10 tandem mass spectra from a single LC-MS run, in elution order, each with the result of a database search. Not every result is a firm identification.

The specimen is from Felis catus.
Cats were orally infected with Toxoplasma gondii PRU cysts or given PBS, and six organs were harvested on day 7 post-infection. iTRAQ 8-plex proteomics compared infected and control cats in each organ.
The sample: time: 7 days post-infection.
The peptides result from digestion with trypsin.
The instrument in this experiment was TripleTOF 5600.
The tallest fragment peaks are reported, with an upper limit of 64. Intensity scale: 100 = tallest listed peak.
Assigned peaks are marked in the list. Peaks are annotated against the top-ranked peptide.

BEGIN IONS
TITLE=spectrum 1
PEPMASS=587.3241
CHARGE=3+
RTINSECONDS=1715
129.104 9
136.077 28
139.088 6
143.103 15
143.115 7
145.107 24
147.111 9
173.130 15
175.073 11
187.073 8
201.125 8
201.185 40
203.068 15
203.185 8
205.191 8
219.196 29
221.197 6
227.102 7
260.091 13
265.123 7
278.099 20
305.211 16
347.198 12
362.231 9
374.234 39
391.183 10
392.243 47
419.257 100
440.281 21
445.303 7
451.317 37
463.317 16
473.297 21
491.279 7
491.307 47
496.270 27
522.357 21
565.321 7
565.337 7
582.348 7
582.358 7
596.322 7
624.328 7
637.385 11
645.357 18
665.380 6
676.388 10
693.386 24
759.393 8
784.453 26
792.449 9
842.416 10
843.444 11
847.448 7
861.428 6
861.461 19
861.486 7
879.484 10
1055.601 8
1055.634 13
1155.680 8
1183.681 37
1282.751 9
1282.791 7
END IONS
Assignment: not identified

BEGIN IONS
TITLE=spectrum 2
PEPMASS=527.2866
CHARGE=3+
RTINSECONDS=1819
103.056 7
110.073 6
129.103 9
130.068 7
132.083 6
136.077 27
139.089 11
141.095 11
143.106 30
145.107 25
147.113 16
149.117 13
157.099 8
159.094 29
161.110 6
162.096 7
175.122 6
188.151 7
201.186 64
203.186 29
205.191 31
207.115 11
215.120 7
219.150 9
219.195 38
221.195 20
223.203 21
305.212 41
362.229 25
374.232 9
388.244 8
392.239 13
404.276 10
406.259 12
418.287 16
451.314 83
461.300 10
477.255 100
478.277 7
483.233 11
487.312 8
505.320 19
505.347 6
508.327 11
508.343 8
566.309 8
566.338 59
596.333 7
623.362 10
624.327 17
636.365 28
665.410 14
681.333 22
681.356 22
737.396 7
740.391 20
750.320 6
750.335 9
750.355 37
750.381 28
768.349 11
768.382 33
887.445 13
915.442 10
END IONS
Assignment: none found

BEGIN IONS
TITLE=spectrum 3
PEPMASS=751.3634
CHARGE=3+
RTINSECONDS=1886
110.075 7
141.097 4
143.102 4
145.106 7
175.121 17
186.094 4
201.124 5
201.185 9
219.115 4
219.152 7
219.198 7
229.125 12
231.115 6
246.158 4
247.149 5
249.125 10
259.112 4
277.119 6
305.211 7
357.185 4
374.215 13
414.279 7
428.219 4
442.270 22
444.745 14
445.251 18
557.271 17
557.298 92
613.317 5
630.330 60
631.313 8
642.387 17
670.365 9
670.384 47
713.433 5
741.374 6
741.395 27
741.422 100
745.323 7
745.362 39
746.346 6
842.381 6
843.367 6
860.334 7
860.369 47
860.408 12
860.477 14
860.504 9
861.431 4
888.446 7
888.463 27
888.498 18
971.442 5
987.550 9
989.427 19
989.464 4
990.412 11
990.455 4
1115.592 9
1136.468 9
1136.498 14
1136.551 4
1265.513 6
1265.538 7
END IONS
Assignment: unknown

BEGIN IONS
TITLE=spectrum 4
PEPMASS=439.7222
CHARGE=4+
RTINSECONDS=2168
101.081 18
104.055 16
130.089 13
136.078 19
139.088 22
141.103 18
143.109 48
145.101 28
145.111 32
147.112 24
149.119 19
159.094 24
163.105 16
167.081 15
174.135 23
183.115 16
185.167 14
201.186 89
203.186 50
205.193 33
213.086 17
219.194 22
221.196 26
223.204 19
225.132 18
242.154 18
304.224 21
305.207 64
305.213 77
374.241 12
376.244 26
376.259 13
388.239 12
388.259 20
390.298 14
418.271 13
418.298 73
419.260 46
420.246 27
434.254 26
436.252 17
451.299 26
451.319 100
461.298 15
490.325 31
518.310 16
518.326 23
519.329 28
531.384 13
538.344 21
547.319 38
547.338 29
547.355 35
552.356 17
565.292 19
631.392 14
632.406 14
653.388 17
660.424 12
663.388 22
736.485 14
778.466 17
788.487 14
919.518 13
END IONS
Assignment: not identified

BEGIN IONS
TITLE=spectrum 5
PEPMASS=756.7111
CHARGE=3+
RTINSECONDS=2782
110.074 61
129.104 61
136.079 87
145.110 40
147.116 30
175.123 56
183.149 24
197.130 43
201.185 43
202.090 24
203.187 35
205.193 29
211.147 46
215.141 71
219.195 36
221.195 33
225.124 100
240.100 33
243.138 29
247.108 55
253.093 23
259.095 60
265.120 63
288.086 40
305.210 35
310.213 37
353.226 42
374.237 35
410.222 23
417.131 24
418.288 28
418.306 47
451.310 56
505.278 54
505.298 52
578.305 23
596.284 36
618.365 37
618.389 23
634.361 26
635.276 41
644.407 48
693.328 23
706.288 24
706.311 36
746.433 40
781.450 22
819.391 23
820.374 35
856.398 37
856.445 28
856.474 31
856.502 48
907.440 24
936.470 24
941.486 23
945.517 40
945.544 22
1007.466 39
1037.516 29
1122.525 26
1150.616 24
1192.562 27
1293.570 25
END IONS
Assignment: unassigned

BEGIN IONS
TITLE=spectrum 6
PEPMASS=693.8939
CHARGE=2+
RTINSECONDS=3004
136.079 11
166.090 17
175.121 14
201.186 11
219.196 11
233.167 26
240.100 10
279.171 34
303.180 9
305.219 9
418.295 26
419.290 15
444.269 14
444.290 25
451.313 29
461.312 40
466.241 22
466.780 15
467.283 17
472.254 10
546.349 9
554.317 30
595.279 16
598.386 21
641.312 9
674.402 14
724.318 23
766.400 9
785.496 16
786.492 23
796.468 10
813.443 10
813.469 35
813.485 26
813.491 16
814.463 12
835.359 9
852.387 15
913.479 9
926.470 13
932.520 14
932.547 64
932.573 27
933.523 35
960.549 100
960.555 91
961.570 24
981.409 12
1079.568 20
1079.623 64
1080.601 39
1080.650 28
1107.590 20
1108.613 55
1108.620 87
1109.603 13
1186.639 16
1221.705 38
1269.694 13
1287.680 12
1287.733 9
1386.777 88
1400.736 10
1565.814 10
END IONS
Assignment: no peptide assigned

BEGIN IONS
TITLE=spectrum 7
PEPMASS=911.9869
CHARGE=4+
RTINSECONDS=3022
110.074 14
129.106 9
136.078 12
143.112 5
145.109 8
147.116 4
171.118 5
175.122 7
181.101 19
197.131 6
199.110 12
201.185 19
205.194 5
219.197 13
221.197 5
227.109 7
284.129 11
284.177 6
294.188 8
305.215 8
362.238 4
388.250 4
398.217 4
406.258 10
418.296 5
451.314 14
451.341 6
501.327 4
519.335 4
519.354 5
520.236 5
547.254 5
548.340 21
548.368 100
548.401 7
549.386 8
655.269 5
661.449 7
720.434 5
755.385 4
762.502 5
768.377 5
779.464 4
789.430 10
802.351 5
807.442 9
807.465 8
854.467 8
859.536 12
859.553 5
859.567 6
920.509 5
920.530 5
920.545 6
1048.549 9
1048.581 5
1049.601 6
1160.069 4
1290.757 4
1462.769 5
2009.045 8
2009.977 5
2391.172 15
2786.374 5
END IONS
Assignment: no confident match

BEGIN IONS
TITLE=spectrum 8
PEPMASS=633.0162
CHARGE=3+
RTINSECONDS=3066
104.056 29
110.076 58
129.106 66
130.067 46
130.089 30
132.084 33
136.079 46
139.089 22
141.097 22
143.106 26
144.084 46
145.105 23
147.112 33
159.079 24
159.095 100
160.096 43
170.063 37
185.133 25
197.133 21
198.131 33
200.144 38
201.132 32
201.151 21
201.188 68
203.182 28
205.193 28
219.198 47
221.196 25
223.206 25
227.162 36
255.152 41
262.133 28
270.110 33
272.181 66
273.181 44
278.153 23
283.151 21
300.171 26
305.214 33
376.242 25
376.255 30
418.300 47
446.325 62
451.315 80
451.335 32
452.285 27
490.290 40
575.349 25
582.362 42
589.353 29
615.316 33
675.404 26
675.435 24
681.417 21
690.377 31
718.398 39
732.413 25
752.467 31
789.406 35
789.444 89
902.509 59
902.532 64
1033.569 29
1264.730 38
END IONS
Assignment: no peptide assigned

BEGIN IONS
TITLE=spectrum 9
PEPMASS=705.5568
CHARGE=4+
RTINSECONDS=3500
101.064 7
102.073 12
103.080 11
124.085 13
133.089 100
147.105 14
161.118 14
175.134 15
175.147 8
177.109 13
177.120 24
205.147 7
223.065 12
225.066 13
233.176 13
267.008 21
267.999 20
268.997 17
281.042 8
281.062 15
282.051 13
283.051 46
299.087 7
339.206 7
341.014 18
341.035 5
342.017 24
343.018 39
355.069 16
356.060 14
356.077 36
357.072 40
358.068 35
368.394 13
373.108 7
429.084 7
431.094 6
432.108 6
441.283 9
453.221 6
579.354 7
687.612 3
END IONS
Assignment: unidentified

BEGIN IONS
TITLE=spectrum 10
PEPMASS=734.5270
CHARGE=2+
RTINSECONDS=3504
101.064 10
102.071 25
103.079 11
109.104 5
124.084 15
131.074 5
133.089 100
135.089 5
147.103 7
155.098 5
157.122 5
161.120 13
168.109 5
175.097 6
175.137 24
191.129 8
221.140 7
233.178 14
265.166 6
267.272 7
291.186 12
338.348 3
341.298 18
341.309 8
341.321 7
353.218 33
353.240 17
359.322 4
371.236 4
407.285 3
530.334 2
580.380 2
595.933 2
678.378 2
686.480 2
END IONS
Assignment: no peptide assigned